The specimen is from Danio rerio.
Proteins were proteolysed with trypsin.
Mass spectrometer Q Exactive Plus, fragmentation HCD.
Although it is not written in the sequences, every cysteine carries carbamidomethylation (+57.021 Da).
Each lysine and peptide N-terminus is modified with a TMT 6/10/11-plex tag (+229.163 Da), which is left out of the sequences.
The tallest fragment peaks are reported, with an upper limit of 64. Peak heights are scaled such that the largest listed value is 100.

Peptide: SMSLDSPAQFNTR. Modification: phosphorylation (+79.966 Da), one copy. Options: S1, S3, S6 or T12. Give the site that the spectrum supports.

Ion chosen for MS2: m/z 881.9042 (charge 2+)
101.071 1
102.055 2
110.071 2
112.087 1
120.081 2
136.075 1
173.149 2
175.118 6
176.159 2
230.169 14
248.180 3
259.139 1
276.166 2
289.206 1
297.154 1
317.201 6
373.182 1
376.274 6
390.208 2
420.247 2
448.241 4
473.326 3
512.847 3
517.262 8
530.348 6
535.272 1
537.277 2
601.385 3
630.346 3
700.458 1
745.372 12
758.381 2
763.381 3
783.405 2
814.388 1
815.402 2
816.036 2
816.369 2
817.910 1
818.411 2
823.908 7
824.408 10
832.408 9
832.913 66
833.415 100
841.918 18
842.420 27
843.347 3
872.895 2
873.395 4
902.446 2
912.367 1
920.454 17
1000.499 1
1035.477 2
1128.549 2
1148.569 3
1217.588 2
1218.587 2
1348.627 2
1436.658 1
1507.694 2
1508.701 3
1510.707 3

On the basis of b1 at 317.201 and b2 at 448.241, the site that fits is S3, not S1. S3 accounts for b5 at 843.347, y8 at 920.454 and y10 at 1148.569, which S6 cannot do. y7 at 833.415, b5 at 843.347 and y8 at 920.454 can be matched with the modification on S3, but not with it on T12. Answer: S3 (SMS[Phospho]LDSPAQFNTR).

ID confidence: 98%
Annotation: 175.12 y1, 276.17 y2, 390.21 y3, 537.28 y4, 833.42 y7, 920.45 y8, 1035.48 y9, 1148.57 y10, 317.20 b1, 448.24 b2, 843.35 b5, 259.14 y2-NH3, 373.18 y3-NH3, 902.45 y8-H2O, 1217.59 y11-H3PO4, 1348.63 y12-H3PO4, 517.26 b3-H3PO4, 630.35 b4-H3PO4, 745.37 b5-H3PO4, 832.41 b6-H3PO4, 912.37 b6-H2O, 1000.50 b8-H3PO4, 1128.55 b9-H3PO4, 289.21 a1, 420.25 a2, 832.91 p-H3PO4++, 872.90 p-H2O++, 873.40 p-NH3++, 297.15 internal PAQ, 101.07 Q immonium, 112.09 R-NH3 immonium, 120.08 F immonium, 230.17 intact tag, 1218.59 y11-H3PO4 13C